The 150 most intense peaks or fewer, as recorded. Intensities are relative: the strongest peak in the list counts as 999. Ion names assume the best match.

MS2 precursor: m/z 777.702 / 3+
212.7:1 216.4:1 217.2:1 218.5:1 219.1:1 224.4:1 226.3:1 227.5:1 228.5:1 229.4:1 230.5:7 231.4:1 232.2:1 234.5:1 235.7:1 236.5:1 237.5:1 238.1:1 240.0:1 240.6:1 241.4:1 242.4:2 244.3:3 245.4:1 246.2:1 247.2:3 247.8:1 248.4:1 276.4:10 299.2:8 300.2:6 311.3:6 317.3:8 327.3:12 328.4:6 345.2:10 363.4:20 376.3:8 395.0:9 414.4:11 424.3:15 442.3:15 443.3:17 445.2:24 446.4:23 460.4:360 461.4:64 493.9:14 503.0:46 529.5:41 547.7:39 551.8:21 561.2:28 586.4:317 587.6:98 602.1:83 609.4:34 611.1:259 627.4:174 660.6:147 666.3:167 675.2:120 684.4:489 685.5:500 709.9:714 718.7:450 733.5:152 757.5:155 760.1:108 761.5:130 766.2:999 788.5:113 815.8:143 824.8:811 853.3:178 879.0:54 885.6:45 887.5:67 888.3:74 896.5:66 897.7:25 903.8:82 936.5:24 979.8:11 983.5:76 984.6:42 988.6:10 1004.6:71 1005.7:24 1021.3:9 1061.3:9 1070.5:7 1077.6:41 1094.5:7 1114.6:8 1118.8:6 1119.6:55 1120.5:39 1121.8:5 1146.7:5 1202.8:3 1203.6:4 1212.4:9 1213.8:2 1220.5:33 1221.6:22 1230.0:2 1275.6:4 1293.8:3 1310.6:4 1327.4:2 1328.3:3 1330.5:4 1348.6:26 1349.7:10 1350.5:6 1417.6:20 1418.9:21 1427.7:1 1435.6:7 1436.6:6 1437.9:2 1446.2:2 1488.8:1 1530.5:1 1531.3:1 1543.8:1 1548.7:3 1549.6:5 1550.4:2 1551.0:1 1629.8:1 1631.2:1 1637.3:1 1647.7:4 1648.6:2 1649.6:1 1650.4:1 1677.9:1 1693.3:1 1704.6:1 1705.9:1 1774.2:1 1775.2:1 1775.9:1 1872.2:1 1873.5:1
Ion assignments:
mz,ion
363.4,y3 +STR
460.4,y4 +P
627.4,y5 +S[Phospho]
684.4,y6 +G
896.5,y8 +LV
983.5,y9 +S
660.6,b4
788.5,b5 +Q
903.8,b6 +D
1004.6,b7 +T
503.0,b7 2+
1119.6,b8 +D
1220.5,b9 +T
611.1,b9 2+
1348.6,b10 +Q
675.2,b10 2+
718.7,b11 2+ +S
824.8,b13 2+ +LV
853.3,b14 2+ +G
609.4,y5-H2O
586.4,y6-H3PO4
685.5,y7-H3PO4
602.1,b9-H2O 2+
1418.9,b11-NH3
766.2,b12-H2O 2+
815.8,b13-H2O 2+
887.5,b15-H3PO4 2+
461.4,y4 M+1
897.7,y8 M+1
984.6,y9 M+1
1005.7,b7 M+1
1120.5,b8 M+1
1221.6,b9 M+1
1349.7,b10 M+1
Top hit: [TMT6plex]-SETIQDTDTQSLVGS[Phospho]PSTR, 98%
Molecular formula: C89[13C]4H157N25[15N]O41P
Theoretical neutral mass: 2330.0842 Da
Intensity explained: 72%
Protein's organism: Homo sapiens
Neutral mass: 2330.084 Da
Stretches of unproven order: S1-I4, L12-V13, S17-R19

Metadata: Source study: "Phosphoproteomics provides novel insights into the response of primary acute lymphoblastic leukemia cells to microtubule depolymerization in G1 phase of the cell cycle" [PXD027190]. Organism: Homo sapiens. Experimental condition: strain: ALL-5 primary acute lymphoblastic leukemia cells; material: cells (G1 phase, elutriated); health: acute lymphoblastic leukemia; medium: Iscove's Modified Dulbecco's Medium with supplements; extract: phosphopeptide enriched (TiO2 and Fe-NTA). Protease used: trypsin. Which instrument? Orbitrap Fusion Lumos. Expect fragment mass errors of up to 0.5 m/z.